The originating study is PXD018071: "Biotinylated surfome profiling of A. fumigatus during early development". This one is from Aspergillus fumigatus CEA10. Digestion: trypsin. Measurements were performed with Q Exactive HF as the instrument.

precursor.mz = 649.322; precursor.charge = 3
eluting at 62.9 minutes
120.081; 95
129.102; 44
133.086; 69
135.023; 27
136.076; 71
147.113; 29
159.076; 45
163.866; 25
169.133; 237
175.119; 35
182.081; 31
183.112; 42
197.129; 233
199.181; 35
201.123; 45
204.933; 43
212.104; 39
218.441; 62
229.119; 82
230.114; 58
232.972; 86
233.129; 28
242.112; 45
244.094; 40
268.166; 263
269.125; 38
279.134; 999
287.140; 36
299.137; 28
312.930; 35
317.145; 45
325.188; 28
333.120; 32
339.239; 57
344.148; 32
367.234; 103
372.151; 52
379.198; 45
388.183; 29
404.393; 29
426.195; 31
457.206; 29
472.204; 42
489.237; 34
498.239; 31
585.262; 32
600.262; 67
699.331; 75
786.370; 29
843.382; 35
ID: LDDQQVSGATGTQPVAVPY (very high)
PTMs: none
Formula: C84H132N22O31
Monoisotopic mass: 1944.9429 Da
Bonds covered: 9 of 18
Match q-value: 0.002
Organism: Aspergillus fumigatus
Measured neutral mass: 1944.944 Da
Marked peaks: 136.076 = immonium Y; 182.081 = y1; 201.123 = a2; 212.104 = int GAT-H2O; 229.119 = b2; 230.114 = int GAT; 268.166 = int PVA; 279.134 = y2; 317.145 = int SGAT; 325.188 = int QPV; 344.148 = b3; 367.234 = int PVAV; 372.151 = int DQQ; 388.183 = int TGTQ; 472.204 = b4; 600.262 = b5; 699.331 = b6; 786.370 = b7; 843.382 = b8